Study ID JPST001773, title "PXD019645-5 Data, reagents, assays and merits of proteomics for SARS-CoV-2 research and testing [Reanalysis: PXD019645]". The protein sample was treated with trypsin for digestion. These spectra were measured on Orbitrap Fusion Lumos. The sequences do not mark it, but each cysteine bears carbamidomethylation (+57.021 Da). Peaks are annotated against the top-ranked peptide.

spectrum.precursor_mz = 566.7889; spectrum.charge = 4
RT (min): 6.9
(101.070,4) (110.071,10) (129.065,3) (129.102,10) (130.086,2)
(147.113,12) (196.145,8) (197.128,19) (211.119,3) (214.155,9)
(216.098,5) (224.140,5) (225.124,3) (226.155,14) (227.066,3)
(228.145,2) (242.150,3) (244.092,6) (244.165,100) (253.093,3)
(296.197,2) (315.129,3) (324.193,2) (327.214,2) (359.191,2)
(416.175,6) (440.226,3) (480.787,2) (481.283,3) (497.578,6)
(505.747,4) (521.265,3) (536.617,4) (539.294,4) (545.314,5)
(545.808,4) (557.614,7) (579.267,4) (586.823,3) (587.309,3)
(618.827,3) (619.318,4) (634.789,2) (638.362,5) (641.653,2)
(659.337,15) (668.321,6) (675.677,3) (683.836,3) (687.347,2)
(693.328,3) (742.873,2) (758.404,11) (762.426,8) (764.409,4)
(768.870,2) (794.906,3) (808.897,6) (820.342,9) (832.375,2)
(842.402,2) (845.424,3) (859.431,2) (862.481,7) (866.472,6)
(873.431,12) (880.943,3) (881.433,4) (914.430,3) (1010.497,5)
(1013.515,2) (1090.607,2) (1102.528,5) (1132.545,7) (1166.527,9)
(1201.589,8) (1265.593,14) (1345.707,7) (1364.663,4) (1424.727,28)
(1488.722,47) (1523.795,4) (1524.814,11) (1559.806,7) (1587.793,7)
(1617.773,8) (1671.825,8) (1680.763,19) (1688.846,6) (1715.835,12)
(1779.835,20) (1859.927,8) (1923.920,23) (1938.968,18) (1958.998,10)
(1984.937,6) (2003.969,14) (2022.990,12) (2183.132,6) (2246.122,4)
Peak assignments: y1 147.113; y2 244.165; y3 359.191; y6 659.337; y7 758.404; y8 873.431; y9 1010.497; y9++ 505.747; y10++ 579.267; y12++ 693.328; y17 1923.920; y18 2022.990; b2 242.150; y1-H2O 129.102; y1-NH3 130.086; y2-H2O 226.155; y17-CH4SO 1859.927; y18-CH4SO 1958.998; b2-H2O 224.140; b2-NH3 225.124; b3-NH3 324.193; b7-H2O 762.426; b8-NH3 862.481; b9-H2O++ 480.787; b11-H2O++ 618.827; b11-NH3++ 619.318; b12-H2O++ 687.347; b13-H2O 1488.722; b14-H2O 1587.793; b15-H2O 1688.846; b15-NH3++ 845.424; a1 101.070; a2 214.155; QD-CO internal 216.098; AR internal 228.145; QD internal 244.092; HD internal 253.093; AQD internal 315.129; VAR internal 327.214; TAQD internal 416.175; ARPD internal 440.226; imm. H 110.071
Top hit: QLVARPDVVEM[Oxidation]HDVTAQDPK
Posterior probability: 0.99
Intensity explained: 52%; Neutral mass: 2263.126 Da